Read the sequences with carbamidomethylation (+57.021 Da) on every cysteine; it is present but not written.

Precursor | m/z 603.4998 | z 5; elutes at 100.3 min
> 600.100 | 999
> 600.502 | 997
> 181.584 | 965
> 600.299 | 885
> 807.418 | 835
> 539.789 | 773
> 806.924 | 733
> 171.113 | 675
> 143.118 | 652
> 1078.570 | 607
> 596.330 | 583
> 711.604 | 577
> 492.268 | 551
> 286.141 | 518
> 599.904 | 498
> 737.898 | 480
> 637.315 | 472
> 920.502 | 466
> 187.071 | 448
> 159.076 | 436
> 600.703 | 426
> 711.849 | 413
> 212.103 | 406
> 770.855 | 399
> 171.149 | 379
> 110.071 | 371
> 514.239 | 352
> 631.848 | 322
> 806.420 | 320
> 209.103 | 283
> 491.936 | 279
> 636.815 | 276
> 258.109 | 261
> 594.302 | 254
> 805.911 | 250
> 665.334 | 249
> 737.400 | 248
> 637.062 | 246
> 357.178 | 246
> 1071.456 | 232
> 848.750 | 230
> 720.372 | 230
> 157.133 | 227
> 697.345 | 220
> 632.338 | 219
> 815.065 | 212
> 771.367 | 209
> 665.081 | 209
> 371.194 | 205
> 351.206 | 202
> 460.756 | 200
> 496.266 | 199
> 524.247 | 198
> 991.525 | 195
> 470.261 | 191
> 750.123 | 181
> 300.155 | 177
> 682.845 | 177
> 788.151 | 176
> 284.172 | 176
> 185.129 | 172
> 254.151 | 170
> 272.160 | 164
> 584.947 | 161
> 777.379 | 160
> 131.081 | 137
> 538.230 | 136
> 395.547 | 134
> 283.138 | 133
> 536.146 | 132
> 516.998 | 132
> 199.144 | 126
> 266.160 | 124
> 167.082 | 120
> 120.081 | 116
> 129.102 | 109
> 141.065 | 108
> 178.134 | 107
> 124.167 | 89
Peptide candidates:
- VADALTN[Deamidated]AVAHVDDM[Oxidation]PNALSALSDLHAHK (confidence 70%)
- VADALTNAVAHVDDM[Oxidation]PN[Deamidated]ALSALSDLHAHK (confidence 15%)
Source protein: Hemoglobin subunit alpha (HBA1, P69905); Location: 63-91; Protein's organism: Homo sapiens; Observed mass: 3012.463 Da
Fragment assignments, assuming the first:
* 284.172 = y2
* 492.268 = y4
* 720.372 = y6
* 807.418 = y7
* 920.502 = y8
* 460.756 = y8^2
* 991.525 = y9
* 496.266 = y9^2
* 1078.570 = y10
* 539.789 = y10^2
* 596.330 = y11^2
* 631.848 = y12^2
* 737.400 = y14^2
* 491.936 = y14^3
* 815.065 = y23^3
* 848.750 = y24^3
* 171.113 = b2
* 286.141 = b3
* 357.178 = b4
* 470.261 = b5
* 697.345 = b14^2
* 770.855 = b15^2
* 129.102 = y1-H2O
* 266.160 = y2-H2O
* 143.118 = a2
* 599.904 = p-H2O^5
* 600.100 = p-NH3^5
* 131.081 = internal SA-CO
* 141.065 = internal SA-H2O
* 157.133 = internal AL-CO
* 159.076 = internal SA
* 185.129 = internal AL
* 187.071 = internal AD
* 209.103 = internal AH
* 212.103 = internal PN
* 254.151 = internal ALS-H2O
* 258.109 = internal ADA
* 272.160 = internal ALS
* 300.155 = internal DAL
* 371.194 = internal ADAL
* 110.071 = Imm-H
* 600.299 = p-NH3^5 iso1
* 600.502 = p-NH3^5 iso2
* 600.703 = p-NH3^5 iso3

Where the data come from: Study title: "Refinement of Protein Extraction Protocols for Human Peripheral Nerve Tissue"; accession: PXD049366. The origin of the sample is Homo sapiens. Recorded for this sample: material: sural nerve tissue, fresh frozen; extract: RIPA buffer, Bullet Blender. For digestion, trypsin was used. Measured on Orbitrap Eclipse (HCD).